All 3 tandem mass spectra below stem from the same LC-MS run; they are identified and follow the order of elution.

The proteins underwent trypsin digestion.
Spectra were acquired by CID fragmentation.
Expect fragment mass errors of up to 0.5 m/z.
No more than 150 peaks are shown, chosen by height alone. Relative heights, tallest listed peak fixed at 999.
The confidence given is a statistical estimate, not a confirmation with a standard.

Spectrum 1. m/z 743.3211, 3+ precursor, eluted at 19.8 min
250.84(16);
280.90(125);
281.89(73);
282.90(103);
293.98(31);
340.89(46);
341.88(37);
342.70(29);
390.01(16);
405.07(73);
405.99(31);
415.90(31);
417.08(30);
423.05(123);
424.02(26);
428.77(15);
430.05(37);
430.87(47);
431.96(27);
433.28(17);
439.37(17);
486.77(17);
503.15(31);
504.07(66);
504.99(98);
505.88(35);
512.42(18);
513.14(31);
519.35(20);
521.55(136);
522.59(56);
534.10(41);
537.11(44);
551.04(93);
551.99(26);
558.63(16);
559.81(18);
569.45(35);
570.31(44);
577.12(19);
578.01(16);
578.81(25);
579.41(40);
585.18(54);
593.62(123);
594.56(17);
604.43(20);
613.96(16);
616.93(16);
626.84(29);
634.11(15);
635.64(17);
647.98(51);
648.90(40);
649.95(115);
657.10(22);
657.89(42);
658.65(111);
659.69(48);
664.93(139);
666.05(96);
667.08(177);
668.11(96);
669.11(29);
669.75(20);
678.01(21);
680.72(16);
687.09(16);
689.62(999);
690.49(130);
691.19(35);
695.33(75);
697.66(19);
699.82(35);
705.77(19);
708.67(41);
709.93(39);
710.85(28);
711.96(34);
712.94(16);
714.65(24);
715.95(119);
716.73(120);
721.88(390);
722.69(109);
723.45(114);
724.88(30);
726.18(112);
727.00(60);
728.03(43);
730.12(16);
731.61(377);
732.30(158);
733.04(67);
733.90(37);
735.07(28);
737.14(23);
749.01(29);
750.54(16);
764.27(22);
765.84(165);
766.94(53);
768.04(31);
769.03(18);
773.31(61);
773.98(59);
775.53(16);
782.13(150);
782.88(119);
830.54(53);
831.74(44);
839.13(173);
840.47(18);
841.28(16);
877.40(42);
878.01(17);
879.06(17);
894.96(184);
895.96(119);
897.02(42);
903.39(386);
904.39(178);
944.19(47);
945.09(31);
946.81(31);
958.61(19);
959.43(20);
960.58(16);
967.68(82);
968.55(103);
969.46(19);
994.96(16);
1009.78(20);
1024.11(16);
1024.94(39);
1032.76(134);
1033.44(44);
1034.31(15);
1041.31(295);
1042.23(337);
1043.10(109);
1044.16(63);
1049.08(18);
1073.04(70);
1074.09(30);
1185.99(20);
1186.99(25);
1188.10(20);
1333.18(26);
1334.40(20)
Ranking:
1) KGQEGNNSEELM(+15.99)ETNQEM(+15.99)K: 0.99
Modified residues: oxidation on M12 and oxidation on M18; Theoretical neutral mass: 2226.9369 Da; Precursor error: +2.1 ppm; Explained intensity: 37%; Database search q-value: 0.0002
Explained peaks: 293.98 y2; 423.05 y3; 424.02 y3 13C; 521.55 y8²⁺; 551.04 y4; 551.99 y4 13C; 593.62 b11²⁺; 658.65 b12-NH3²⁺ or b12-H2O²⁺; 664.93 y5; 667.08 b12²⁺; 731.61 b13²⁺; 765.84 y6; 766.94 y6 13C; 782.13 b14²⁺; 839.13 b15²⁺; 894.96 y7; 895.96 y7 13C; 903.39 b16²⁺; 944.19 b9; 945.09 b9 13C; 967.68 b17²⁺; 1032.76 b18-NH3²⁺ or b18-H2O²⁺; 1041.31 b18²⁺ or y18-H2O²⁺; 1042.23 y8; 1043.10 y8 13C; 1073.04 b10; 1074.09 b10 13C; 1333.18 b12

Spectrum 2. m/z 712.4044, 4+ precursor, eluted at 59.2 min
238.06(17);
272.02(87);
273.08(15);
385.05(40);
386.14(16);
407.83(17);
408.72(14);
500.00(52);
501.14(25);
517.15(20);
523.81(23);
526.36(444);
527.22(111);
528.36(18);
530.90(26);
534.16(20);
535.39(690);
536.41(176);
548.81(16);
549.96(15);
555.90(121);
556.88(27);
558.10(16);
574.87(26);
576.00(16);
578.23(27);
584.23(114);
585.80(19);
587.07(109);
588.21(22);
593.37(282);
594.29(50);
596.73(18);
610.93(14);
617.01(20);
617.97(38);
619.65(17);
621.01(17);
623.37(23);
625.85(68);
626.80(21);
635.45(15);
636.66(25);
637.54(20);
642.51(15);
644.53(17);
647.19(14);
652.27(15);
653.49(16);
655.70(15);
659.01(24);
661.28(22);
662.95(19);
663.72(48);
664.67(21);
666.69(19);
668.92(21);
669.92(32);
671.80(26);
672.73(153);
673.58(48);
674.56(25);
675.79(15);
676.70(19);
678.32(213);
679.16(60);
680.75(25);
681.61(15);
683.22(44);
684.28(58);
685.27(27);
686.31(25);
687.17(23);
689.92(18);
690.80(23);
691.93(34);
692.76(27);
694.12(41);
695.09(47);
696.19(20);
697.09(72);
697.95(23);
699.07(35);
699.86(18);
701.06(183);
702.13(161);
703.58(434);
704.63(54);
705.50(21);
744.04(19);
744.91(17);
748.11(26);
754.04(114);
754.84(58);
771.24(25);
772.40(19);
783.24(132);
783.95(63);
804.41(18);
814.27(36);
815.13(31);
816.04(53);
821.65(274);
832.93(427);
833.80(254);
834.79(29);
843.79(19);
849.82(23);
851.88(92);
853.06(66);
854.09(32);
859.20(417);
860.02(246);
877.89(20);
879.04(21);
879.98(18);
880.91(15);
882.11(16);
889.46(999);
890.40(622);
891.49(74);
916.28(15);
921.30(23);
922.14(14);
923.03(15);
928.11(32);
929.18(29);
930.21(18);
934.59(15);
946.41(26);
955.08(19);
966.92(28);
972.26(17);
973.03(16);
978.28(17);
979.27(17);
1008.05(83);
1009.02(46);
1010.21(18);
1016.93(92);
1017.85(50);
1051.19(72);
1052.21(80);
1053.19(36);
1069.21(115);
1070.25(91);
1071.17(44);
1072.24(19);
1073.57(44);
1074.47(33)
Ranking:
1) FKPKPIPIGPPPPPSGGLPGTLNSDLPR: 0.99
Modified residues: none; Theoretical neutral mass: 2845.5854 Da; Precursor error: +1.1 ppm; Explained intensity: 40%; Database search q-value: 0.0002
Explained peaks: 272.02 y2; 385.05 y3; 500.00 y4; 535.39 y10²⁺; 587.07 y5; 588.21 y5 13C; 593.37 b18³⁺; 678.32 b21³⁺; 701.06 y6; 754.04 b23³⁺; 783.24 b24³⁺; 814.27 y7; 832.93 b17²⁺; 859.20 b26³⁺; 889.46 b18²⁺; 921.30 b8; 922.14 b8 13C; 1008.05 b21-H2O²⁺; 1016.93 b21²⁺; 1069.21 y10; 1070.25 y10 13C

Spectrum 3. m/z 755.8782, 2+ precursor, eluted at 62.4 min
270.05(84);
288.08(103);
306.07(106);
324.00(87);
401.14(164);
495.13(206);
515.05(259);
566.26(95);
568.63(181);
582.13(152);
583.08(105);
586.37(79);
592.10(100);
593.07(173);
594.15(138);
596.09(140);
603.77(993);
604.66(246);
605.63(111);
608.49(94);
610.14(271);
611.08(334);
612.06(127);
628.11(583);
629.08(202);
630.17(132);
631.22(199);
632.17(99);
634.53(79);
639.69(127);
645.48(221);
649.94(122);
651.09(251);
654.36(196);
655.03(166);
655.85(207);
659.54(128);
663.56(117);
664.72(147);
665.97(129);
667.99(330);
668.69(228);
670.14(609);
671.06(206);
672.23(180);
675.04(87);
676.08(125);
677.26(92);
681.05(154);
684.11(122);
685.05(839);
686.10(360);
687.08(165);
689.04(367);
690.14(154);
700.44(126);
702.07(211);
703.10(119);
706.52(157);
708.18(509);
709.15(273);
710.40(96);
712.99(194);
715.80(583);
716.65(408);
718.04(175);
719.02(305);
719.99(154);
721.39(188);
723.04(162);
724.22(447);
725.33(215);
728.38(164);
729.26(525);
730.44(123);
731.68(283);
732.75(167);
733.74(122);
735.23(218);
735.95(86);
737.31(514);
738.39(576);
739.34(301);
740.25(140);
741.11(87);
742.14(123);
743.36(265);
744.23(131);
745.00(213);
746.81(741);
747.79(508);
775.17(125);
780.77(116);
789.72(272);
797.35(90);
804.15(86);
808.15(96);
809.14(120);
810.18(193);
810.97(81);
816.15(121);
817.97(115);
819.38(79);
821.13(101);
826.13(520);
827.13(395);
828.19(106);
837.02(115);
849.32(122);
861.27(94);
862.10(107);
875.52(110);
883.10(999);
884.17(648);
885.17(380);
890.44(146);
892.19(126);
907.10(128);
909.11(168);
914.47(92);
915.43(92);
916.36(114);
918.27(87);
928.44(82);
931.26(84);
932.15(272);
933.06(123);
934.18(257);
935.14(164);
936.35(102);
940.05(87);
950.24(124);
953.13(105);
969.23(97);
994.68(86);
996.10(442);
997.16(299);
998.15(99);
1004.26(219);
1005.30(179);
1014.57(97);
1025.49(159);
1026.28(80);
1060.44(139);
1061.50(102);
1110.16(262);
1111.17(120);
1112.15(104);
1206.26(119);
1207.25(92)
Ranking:
1) STVINLPTPTYTM(+15.99)G: 0.90
Modified residues: oxidation on M13; Theoretical neutral mass: 1509.7385 Da; Precursor error: +2.2 ppm; Explained intensity: 24%; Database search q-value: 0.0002
Explained peaks: 515.05 b5; 610.14 b6-H2O; 611.08 b6-NH3; 612.06 b6-NH3 13C; 628.11 b6; 629.08 b6 13C; 685.05 y6; 686.10 y6 13C; 708.18 b7-NH3; 709.15 b7-NH3 13C; 746.81 precursor-H2O²⁺; 826.13 b8; 883.10 y8; 884.17 y8 13C; 996.10 y9; 997.16 y9 13C